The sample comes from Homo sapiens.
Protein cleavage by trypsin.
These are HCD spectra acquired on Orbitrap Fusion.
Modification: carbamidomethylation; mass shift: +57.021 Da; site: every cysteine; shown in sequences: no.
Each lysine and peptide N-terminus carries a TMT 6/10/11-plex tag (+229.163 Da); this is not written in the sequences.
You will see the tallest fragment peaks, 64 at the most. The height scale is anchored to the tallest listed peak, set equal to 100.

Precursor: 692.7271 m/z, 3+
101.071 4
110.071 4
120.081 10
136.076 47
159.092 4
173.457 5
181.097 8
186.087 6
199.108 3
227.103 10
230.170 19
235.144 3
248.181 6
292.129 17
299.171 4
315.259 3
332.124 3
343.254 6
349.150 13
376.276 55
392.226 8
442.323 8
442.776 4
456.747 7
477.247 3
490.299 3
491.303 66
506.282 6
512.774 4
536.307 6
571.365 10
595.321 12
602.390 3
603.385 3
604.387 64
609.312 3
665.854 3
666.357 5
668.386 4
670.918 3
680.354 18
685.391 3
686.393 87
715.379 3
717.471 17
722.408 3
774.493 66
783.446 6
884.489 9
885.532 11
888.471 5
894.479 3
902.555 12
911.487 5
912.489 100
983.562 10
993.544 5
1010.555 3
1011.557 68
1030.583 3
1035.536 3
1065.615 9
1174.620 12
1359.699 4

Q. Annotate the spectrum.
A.
376.276,y1
491.303,y2
604.387,y3
717.471,y4
774.493,y5
902.555,y6
1065.615,y7
343.254,b1
442.323,b2
571.365,b3
686.393,b4
783.446,b5
912.489,b6
1011.557,b7
1174.620,b8
1359.699,b10
885.532,y6-NH3
442.776,y6-H2O++
668.386,b4-H2O
894.479,b6-H2O
993.544,b7-H2O
315.259,a1
884.489,a6
983.562,a7
186.087,int. QG
199.108,int. PE-CO
227.103,int. PE
292.129,int. YQ
299.171,int. QGL
349.150,int. YQG
101.071,Q immonium
136.076,Y immonium
230.170,tag ion

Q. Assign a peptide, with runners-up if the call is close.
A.
- IVEDPEVYQGLLDK (secure)